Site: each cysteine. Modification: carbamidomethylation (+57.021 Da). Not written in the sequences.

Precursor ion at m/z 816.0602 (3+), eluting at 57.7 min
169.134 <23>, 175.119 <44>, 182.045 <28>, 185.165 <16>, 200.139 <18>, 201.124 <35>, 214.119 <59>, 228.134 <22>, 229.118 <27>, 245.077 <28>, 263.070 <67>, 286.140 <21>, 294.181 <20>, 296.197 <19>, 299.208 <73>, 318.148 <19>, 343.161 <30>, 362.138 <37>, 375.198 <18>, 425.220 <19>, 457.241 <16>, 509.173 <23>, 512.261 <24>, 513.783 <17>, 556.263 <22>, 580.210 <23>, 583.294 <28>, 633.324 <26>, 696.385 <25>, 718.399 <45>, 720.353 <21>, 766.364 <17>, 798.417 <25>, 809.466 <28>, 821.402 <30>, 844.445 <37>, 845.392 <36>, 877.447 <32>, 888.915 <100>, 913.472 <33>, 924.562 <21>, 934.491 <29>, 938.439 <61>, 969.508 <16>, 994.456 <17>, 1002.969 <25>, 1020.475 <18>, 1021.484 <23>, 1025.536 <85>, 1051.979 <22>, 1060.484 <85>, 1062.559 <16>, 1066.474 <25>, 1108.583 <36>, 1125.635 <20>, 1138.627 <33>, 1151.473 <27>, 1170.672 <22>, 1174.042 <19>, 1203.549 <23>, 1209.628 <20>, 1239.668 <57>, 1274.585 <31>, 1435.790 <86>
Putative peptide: VGGIDEVSGTTGVAHMLEHMMFK
Posterior probability: 99%
PTMs: none | Formula: C105H168N28O33S3 | Monoisotopic mass: 2445.1491 Da | Precursor error: +4.0 ppm | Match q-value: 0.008 | Protein: Insulinase family protein (H16_A0364, Q0KEQ6) | Residues: 114-136 | Species: Cupriavidus necator | Observed mass: 2445.159 Da
Annotated peaks:
- 294.181: y2
- 425.220: y3
- 556.263: y4
- 1066.474: y8
- 1203.549: y9
- 1274.585: y10
- 766.364: y13^2
- 845.392: y15^2
- 888.915: y16^2
- 938.439: y17^2
- 1002.969: y18^2
- 1060.484: y19^2
- 1174.042: y22^2
- 214.119: b3
- 994.456: y18-17^2
- 1051.979: y19-17^2
- 228.134: int GGI
- 286.140: int GID
- 343.161: int GGID
Probably mixed in: MNAQDVAAYLQSHPEFFEEHAELLAAVQLTSPHSHR, 5+, precursor 815.60. Ions: y1 175.119, y5 633.324, y6 720.353, y7 821.402, y8 934.491

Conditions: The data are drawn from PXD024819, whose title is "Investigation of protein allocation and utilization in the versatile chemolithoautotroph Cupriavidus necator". This sample is of Cupriavidus necator H16 origin. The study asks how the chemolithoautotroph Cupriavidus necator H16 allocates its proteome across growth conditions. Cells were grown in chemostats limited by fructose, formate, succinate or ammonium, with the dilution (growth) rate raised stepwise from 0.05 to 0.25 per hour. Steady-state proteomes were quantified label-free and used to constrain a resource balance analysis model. Proteins were subjected to digestion with trypsin. Instrument used: Q Exactive HF. Fragmentation used: HCD.